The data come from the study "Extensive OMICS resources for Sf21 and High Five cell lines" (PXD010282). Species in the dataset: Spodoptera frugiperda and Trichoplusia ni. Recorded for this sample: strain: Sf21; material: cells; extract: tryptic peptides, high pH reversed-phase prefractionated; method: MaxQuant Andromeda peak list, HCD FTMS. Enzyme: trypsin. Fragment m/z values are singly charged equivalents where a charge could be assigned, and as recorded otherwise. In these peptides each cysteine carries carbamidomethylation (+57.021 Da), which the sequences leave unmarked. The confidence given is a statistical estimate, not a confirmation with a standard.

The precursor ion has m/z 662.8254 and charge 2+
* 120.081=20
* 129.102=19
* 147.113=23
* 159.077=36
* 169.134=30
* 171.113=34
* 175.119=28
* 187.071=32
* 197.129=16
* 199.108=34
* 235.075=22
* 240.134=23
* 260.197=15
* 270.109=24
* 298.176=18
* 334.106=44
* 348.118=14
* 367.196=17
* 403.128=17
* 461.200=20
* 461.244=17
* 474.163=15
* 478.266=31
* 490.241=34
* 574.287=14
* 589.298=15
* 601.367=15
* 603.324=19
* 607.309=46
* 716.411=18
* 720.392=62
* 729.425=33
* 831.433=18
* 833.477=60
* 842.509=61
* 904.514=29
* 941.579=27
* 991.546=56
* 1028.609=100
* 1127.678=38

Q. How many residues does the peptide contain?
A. Residue count: 11.

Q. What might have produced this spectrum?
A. DAM[Oxidation]SALLEW[Dioxidation]LK
Chance of being right: 0.90

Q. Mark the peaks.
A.
147.113  y_1
260.197  y_2
478.266  y_3
607.309  y_4
720.392  y_5
833.477  y_6
904.514  y_7
991.546  y_8
187.071  b_2
334.106  b_3
129.102  y_1-H2O
461.244  y_3-NH3
589.298  y_4-H2O
270.109  b_3-CH4SO
403.128  b_4-H2O
474.163  b_5-H2O
159.077  a_2
235.075  M[Oxidation]S internal
348.118  EW[Dioxidation] internal
461.200  LEW[Dioxidation] internal
574.287  LLEW[Dioxidation] internal

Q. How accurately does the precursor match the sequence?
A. The computed m/z is 662.8263; the error is therefore -1.4 ppm.

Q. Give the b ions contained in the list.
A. b2 and b3.